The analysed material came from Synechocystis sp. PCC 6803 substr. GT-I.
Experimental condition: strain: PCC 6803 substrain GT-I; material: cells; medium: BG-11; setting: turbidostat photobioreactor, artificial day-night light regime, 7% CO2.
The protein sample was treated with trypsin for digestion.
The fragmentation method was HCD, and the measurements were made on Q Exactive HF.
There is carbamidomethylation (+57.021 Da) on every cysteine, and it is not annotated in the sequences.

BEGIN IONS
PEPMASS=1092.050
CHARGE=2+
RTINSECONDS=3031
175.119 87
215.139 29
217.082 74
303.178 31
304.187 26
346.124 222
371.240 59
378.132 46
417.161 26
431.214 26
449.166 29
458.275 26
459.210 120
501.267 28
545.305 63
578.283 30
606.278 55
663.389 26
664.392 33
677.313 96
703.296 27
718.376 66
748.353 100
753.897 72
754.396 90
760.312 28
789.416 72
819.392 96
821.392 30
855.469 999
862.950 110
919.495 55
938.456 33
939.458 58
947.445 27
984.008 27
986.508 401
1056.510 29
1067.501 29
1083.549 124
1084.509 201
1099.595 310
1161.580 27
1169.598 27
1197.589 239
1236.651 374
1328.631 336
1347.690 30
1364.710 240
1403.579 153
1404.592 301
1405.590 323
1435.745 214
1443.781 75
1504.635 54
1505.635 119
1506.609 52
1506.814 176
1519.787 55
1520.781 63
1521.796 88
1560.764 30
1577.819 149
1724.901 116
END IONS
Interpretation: SEEIFAAAQHLMPGGVSSPVR
Match confidence: very high, 99%
Calculated mass: 2182.0841 Da | Intensity explained: 71% | Taxon: Synechocystis sp. | Observed mass: 2182.085 Da
Explained peaks: 175.119 [y1], 217.082 [b2], 346.124 [b3], 371.240 [y3], 431.214 [a4], 458.275 [y4], 459.210 [b4], 545.305 [y5], 578.283 [a5], 606.278 [b5], 677.313 [b6], 718.376 [y14^2], 748.353 [b7], 753.897 [y15^2], 754.396 [y15^2 M+1], 789.416 [y16^2], 819.392 [b8], 855.469 [y9], 862.950 [y17^2], 919.495 [y18^2], 947.445 [b9], 984.008 [y19^2], 986.508 [y10], 1056.510 [a10], 1084.509 [b10], 1099.595 [y11], 1169.598 [a11], 1197.589 [b11], 1236.651 [y12], 1328.631 [b12], 1347.690 [y13-NH3], 1364.710 [y13], 1435.745 [y14], 1577.819 [y16], 1724.901 [y17]